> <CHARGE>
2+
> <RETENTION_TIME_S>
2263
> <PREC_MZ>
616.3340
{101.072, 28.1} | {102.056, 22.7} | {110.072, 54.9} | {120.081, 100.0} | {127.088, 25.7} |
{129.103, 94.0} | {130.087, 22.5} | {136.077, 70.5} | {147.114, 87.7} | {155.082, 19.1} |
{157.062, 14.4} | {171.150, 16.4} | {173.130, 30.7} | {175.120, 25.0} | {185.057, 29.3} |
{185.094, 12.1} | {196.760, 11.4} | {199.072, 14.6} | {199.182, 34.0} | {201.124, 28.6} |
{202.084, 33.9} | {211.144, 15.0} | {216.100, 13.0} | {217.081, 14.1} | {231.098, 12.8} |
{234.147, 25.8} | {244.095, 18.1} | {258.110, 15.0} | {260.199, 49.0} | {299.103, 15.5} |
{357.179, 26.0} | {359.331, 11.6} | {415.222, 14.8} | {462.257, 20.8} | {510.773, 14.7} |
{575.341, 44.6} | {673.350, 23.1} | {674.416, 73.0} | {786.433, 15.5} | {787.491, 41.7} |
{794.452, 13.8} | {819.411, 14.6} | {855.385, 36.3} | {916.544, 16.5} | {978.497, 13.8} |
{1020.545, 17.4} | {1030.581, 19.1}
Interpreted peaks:
147.114 → y1
260.199 → y2
462.257 → y4
575.341 → y5
674.416 → y6
787.491 → y7
916.544 → y8
1030.581 → y9
202.084 → b2
129.103 → y1-H2O
130.087 → y1-NH3
185.057 → b2-NH3
299.103 → b3-NH3
357.179 → int(NEI)
415.222 → int(VISD)
102.056 → immonium E
Peptide: SNNEIVISDIK
Match confidence: 0.99
PTMs: none; Chemical formula: C52H90N14O20; Theoretical neutral mass: 1230.6456 Da; Precursor error: +6.4 ppm; Intensity explained: 45%; Bonds covered: 8 of 10; Neutral mass: 1230.653 Da; Order not fixed by the main ion series: S1-N2, S8-D9

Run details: The sample is from Saccharomyces cerevisiae. The sample: material: mitochondria; genotype: fmp40 deletion; method: Orbitrap Exploris 480, DDA positive mode. The digestion used trypsin. The experiment used HCD for fragmentation.